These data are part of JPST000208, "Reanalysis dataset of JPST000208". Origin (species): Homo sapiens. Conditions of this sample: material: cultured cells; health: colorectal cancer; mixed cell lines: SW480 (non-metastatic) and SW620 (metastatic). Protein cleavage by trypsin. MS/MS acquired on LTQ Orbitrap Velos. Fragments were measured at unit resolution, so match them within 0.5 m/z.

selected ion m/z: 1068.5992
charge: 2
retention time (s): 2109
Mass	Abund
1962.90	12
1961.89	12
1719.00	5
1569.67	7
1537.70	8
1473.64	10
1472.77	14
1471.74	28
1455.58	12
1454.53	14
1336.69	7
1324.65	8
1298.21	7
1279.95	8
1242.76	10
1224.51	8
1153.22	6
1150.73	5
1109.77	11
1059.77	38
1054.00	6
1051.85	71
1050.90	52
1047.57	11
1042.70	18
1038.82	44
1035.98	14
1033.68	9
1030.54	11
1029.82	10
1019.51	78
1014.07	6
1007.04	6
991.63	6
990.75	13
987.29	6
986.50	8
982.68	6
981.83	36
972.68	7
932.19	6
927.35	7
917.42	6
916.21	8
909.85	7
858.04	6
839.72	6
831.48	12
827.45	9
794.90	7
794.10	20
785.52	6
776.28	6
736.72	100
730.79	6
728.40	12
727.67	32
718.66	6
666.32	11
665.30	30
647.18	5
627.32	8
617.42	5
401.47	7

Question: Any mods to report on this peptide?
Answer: No.

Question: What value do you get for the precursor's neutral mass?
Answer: The expression (m/z − 1.00728) × 2 evaluates to 2135.184 Da.

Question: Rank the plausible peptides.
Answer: LGIHEDSQNRKKLSELLR
Assignment confidence: confident

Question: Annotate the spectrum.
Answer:
ion	m/z
y5	617.42
b6-18	647.18
b6	665.30
b6 13C	666.32
y12-18^2	727.67
y12^2	736.72
y13^2	794.10
b17^2	981.83
y8	986.50
precursor-18^2	1059.77
y12	1471.74
y12 13C	1472.77
y13-17	1569.67
b17	1961.89
b17 13C	1962.90

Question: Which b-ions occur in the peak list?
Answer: b6 and b17.

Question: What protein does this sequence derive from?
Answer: Heat shock protein HSP 90-alpha (HSP90AA1, P07900), residues 447 to 464.

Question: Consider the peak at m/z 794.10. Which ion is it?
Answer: The m/z 794.10 peak is y13^2, meaning the last 13 residues (DSQNRKKLSELLR), charge 2+.

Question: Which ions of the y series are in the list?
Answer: y5, y8, y12 and y13.